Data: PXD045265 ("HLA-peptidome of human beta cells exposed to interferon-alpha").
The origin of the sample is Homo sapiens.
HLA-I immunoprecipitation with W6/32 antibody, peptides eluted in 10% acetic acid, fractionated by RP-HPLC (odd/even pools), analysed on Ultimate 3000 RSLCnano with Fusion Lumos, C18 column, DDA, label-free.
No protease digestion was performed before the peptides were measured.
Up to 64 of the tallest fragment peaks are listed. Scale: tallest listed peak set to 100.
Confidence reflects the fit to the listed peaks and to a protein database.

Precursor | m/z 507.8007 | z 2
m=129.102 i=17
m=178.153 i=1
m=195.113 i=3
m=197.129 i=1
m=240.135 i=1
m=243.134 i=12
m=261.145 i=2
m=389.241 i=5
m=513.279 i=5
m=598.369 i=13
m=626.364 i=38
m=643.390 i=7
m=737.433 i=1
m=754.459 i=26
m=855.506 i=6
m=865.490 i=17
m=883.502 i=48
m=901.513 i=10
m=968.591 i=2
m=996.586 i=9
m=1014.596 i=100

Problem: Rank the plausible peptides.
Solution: REIGGIKEL
Est. probability: 0.85
Other candidates: EIRNLKEL - 0.05
More than one peptide fits the precursor and some of the fragments.

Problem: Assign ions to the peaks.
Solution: 261.145 is y2, 389.241 is y3, 513.279 is b5, 626.364 is b6, 754.459 is b7, 883.502 is b8, 243.134 is y2-18, 737.433 is b7-17, 865.490 is b8-18, 598.369 is a6, 855.506 is a8, 1014.596 is precursor

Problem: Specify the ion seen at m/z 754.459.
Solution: m/z 754.459, ion b7, the first 7 residues (REIGGIK), charge 1+.

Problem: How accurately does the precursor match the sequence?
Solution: We calculate m/z 507.8007, so the error is -0.1 ppm.

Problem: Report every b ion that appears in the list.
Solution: b5, b6, b7 and b8.

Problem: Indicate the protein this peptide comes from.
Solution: Zinc finger FYVE domain-containing protein 16 (ZFYVE16, Q7Z3T8), residues 199 to 207.